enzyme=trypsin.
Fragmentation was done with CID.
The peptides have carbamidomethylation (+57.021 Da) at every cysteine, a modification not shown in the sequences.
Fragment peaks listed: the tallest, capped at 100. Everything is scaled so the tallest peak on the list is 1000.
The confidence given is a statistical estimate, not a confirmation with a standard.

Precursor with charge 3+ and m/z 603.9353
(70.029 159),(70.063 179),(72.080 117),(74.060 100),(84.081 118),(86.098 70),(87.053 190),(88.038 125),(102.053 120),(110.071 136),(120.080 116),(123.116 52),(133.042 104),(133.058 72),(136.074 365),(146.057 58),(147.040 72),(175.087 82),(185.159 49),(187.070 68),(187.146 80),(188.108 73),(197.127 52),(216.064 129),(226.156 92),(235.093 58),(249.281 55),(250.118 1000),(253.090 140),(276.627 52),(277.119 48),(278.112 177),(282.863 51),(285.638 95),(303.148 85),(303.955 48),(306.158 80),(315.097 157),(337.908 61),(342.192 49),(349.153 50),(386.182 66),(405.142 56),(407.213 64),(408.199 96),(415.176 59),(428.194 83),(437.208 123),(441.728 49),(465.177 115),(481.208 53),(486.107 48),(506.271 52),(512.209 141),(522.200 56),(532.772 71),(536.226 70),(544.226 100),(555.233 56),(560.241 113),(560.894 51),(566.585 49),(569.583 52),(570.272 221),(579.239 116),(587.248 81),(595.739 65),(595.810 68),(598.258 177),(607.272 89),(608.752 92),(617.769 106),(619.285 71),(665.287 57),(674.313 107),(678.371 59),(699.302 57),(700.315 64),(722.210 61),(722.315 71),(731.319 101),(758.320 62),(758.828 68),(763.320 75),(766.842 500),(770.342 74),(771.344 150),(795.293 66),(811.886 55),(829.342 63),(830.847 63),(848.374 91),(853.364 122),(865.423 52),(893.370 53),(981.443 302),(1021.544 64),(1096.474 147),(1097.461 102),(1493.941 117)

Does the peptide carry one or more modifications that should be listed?
No, there is none to report.

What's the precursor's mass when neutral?
It is 1808.784 Da, since (m/z − 1.00728) × 3 gives that value.

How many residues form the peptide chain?
The peptide is 15 residues long.

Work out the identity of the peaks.
- 306.16: y2
- 407.21: y3
- 570.27: y4
- 285.64: y4^2
- 699.30: y5
- 770.34: y6
- 981.44: y8
- 1096.47: y9
- 731.32: y12^2
- 766.84: y13^2
- 848.37: y14^2
- 278.11: b2
- 349.15: b3
- 829.34: b7
- 415.18: b7^2
- 608.75: y10-NH3^2
- 665.29: y11-NH3^2
- 722.32: y12-H2O^2
- 758.32: y13-NH3^2
- 560.24: b5-NH3
- 512.21: b9-NH3^2
- 250.12: a2
- 598.26: precursor-NH3^3
- 187.07: int AD
- 70.06: immonium P
- 74.06: immonium T
- 86.10: immonium L/I
- 88.04: immonium D
- 110.07: immonium H
- 136.07: immonium Y
- 758.83: y13-NH3^2+i

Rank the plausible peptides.
- NYADLHDPNAEYTMR [99%]

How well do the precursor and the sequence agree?
The deviation from the calculated m/z of 603.9335 is +2.9 ppm.

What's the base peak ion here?
The ion a2 gives the peak at m/z 250.118; it corresponds to the first 2 residues (NY), charge 1+, minus CO.

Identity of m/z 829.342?
For m/z 829.342, the assignment is b7: the first 7 residues (NYADLHD), charge 1+.